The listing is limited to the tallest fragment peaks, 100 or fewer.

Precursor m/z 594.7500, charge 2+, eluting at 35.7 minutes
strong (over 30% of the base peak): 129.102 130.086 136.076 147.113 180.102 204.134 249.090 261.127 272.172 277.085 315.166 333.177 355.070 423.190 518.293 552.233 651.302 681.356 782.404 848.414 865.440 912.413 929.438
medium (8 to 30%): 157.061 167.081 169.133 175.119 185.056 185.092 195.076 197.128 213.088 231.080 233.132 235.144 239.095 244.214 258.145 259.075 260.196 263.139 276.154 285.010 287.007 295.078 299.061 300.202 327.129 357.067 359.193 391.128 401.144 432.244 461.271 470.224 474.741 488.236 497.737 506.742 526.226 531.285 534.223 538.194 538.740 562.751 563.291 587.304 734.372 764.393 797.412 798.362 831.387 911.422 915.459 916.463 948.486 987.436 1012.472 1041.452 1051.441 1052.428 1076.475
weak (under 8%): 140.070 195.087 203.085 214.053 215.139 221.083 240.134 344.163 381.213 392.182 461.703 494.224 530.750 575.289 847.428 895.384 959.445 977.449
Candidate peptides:
- M[Oxidation]ENFVEM[Oxidation]EK	0.99
PTMs: oxidation on M1 and oxidation on M7
Chemical formula: C49H77N11O19S2
Theoretical neutral mass: 1187.4839 Da
Precursor error: +1.3 ppm
Explained intensity: 34%
Bonds covered: 8 of 8
Protein match: Protein kinase domain containing protein (EHI_121880, C4M5D4)
Taxon: Entamoeba histolytica
Neutral mass: 1187.485 Da
Peak labels:
m/z 147.113: y1
m/z 276.154: y2
m/z 423.190: y3
m/z 552.233: y4
m/z 651.302: y5
m/z 798.362: y6
m/z 912.413: y7
m/z 1041.452: y8
m/z 277.085: b2
m/z 391.128: b3
m/z 538.194: b4
m/z 129.102: y1-H2O
m/z 130.086: y1-NH3
m/z 258.145: y2-H2O
m/z 359.193: y3-CH4SO
m/z 488.236: y4-CH4SO
m/z 534.223: y4-H2O
m/z 587.304: y5-CH4SO
m/z 734.372: y6-CH4SO
m/z 848.414: y7-CH4SO
m/z 895.384: y7-NH3
m/z 213.088: b2-CH4SO
m/z 259.075: b2-H2O
m/z 327.129: b3-CH4SO
m/z 249.090: a2
m/z 562.751: prec-CH4SO²⁺
Apparently also in the isolation window: IM[Oxidation]M[Oxidation]TYGGGSIK (2+), giving y2 260.196, b2 261.127, y5 461.271, y6 518.293, y7 681.356, y8 782.404, y9 929.438, y10 1076.475

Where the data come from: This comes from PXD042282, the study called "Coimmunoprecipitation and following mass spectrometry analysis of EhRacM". The sample material stems from Entamoeba histolytica HM-1:IMSS. Experimental condition: strain: HM-1:IMSS; material: trophozoites; genotype: empty vector (pEhEx-HA mock); treatment: DSP crosslinking; medium: BIS medium; extract: anti-HA co-immunoprecipitation eluate. Protein digestion was performed with trypsin. Measurements were performed with Orbitrap Fusion Lumos as the instrument.